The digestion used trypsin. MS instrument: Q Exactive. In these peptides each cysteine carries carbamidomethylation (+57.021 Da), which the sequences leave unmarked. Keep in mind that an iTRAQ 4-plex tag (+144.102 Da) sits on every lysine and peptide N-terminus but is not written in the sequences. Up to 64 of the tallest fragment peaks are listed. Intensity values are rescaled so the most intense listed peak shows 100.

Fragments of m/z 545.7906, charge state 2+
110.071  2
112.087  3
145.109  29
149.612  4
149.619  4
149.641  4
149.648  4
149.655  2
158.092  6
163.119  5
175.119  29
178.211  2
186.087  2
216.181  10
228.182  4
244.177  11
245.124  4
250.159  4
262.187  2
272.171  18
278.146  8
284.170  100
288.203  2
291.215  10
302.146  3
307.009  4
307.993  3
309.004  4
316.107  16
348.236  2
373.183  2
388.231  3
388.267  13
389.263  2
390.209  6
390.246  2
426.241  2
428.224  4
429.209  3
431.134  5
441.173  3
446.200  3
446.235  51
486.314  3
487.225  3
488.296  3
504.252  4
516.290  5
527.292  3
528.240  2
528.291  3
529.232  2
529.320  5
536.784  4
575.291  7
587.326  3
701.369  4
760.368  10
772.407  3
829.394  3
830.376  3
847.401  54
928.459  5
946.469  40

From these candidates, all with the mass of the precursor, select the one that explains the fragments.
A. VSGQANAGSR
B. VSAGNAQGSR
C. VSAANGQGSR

Answer A: VSGQANAGSR. Matched fragment ions of the b and y series: 12 for A, 5 for B and 7 for C.

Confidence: 99%
What each peak is: immonium R-NH3 112.087, tag ion 145.109, y1-NH3 158.092, y1 175.119, a1 216.181, b1 244.177, y2-NH3 245.124, y3-NH3 302.146, y4-NH3 373.183, b3 388.231, y4 390.209, y5-NH3 487.225, a4 488.296, y5 504.252, b4 516.290, prec-H2O^2 536.784, y6 575.291, b5 587.326, b6 701.369, y8 760.368, b7 772.407, y9-H2O 829.394, y9-NH3 830.376, y9 847.401